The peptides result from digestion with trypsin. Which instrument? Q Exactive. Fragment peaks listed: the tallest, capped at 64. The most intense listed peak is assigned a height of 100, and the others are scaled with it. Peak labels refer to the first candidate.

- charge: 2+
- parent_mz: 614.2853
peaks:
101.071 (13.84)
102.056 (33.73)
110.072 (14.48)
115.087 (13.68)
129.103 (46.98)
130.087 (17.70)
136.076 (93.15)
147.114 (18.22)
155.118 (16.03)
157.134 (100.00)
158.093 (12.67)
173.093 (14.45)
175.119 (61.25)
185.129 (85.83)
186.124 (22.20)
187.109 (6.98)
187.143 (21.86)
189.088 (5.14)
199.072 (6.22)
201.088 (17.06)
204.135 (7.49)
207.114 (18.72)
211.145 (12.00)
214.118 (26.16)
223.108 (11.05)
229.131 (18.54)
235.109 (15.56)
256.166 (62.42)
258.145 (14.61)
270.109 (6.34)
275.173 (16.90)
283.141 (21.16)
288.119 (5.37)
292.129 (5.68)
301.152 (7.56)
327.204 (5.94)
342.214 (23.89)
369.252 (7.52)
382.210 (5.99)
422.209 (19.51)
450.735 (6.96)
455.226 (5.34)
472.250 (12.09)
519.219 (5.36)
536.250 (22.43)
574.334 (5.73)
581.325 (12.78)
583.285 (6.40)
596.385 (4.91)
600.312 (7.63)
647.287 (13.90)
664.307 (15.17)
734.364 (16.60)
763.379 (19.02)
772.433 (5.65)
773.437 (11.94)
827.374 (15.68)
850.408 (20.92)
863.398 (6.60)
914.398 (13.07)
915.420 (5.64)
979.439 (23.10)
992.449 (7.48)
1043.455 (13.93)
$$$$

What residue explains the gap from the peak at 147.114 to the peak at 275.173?
It works out to 128.059, which fits glutamine (Q) (residue mass 128.059).

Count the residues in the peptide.
Number of residues: 10.

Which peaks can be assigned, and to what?
147.114: y1+ +K
275.173: y2+ +Q
422.209: y3+ +M[+15.9949]
536.250: y4+ +N
664.307: y5+ +Q
827.374: y6+ +Y
914.398: y7+ +S
1043.455: y8+ +E
185.129: b2+ +LA
129.103: y1-H2O+
130.087: y1-NH3+
258.145: y2-NH3+
472.250: y4-CH4SO+
519.219: y4-NH3+
600.312: y5-CH4SO+
647.287: y5-NH3+
763.379: y6-CH4SO+
850.408: y7-CH4SO+
157.134: a2+
270.109: internal AES-H2O
288.119: internal AES
101.071: Q immonium
102.056: E immonium
136.076: Y immonium

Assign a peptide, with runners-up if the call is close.
LAESYQNM[+15.9949]QK
Estimated probability: 99%

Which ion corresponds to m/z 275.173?
The ion y2+ accounts for m/z 275.173: the last 2 residues (QK), charge 1+.

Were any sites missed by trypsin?
Count: 0.

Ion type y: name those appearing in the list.
y1, y2, y3, y4, y5, y6, y7 and y8.